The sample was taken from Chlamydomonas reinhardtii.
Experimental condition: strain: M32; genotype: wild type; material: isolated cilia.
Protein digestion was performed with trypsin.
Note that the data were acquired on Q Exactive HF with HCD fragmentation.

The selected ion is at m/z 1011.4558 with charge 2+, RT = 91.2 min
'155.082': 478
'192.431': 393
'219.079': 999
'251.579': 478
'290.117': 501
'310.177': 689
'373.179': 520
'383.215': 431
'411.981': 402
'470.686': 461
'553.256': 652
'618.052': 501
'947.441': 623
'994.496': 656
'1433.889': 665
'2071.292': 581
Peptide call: AM(+15.99)ASELNM(+15.99)YQAQVNEYK
Probability correct: 0.90
Formula: C85H132N22O31S2
Calculated monoisotopic mass: 2020.8870 Da
Precursor error: +5.0 ppm
Stretches of unproven order: A1-M2, S4-V13, N14-E15, Y16-K17
Peak assignments:
'155.082': 478 <b2-CH4SO>
'192.431': 393 <?>
'219.079': 999 <b2>
'251.579': 478 <?>
'290.117': 501 <b3>
'310.177': 689 <y2>
'373.179': 520 <?>
'383.215': 431 <?>
'411.981': 402 <?>
'470.686': 461 <?>
'553.256': 652 <y4>
'618.052': 501 <?>
'947.441': 623 <?>
'994.496': 656 <?>
'1433.889': 665 <?>
'2071.292': 581 <?>